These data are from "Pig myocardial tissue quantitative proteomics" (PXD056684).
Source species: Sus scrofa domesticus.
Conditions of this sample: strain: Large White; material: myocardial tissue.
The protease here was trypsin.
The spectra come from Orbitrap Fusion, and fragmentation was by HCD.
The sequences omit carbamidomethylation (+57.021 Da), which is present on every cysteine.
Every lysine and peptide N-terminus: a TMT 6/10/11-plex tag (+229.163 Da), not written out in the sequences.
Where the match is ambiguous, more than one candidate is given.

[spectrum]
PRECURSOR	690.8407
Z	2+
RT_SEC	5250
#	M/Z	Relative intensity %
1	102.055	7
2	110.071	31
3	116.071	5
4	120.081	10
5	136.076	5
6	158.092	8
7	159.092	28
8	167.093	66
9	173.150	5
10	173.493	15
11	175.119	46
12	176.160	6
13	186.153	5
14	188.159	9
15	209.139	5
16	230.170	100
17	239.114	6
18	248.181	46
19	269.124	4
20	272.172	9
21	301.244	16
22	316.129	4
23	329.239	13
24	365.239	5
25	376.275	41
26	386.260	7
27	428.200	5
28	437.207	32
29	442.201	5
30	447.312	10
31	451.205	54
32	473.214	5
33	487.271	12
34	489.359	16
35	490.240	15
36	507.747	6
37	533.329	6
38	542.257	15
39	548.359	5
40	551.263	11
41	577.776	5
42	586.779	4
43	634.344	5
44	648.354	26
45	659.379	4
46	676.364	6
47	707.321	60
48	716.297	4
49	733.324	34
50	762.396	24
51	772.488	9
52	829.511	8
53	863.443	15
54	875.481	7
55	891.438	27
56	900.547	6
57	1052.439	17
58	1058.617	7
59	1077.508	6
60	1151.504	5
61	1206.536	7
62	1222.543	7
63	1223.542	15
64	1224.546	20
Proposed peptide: VGFDNEWER
Match probability: 0.99
PTMs: only the fixed ones
Calculated monoisotopic mass: 1379.6673 Da
Share of listed intensity explained: 40%
Measured neutral mass: 1379.667 Da
Residues whose order the peaks leave open: none
Peak identities:
y1	175.12
y3	490.24
y5	733.32
y8	1052.44
b1	329.24
b2	386.26
b3	533.33
b4	648.35
b5	762.40
b6	891.44
b7	1077.51
y1-NH3	158.09
y3-NH3	473.21
y5-NH3	716.30
a1	301.24
a6	863.44
imm E	102.06
imm F	120.08
imm W	159.09
tag ion	230.17